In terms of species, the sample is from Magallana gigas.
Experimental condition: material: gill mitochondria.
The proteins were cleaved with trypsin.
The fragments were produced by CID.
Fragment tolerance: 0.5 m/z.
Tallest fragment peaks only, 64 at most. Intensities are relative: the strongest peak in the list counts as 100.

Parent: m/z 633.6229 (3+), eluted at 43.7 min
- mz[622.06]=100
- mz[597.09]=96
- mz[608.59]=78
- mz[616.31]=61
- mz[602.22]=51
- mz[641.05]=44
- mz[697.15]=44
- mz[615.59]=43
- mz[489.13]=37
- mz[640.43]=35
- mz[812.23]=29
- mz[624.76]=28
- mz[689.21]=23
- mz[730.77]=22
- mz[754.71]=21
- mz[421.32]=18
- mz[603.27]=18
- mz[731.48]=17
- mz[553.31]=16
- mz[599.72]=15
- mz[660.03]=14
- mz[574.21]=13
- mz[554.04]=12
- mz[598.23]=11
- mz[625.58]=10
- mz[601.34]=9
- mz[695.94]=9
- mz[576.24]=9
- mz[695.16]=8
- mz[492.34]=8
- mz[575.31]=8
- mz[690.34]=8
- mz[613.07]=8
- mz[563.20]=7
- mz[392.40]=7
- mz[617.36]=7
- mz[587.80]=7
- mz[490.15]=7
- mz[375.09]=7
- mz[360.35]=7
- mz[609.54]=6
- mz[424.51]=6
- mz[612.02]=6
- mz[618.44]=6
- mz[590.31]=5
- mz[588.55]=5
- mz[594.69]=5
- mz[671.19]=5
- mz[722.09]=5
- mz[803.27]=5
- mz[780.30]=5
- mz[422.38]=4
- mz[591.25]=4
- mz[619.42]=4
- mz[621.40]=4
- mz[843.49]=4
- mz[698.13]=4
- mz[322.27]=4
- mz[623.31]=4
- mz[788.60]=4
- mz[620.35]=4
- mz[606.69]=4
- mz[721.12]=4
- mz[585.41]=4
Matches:
- EFDDLSSEEQRAAVM[Oxidation]R	firm, 99%
Formula: C77H123N23O31S
Error: -0.4 ppm
Explained intensity: 42%
Peaks accounted for:
- y2, 322.27
- y3, 421.32
- y3 isotope, 422.38
- y8^2 or b4-18, 489.13
- y4, 492.34
- y9^2, 553.31
- y5, 563.20
- y10^2, 597.09
- b5-18, 602.22
- b5-18 isotope, 603.27
- y11^2, 640.43
- b11-18^2, 660.03
- b6-18, 689.21
- b6-18 isotope, 690.34
- y12^2, 697.15
- b13-18^2, 730.77
- y13^2, 754.71
- y14^2, 812.23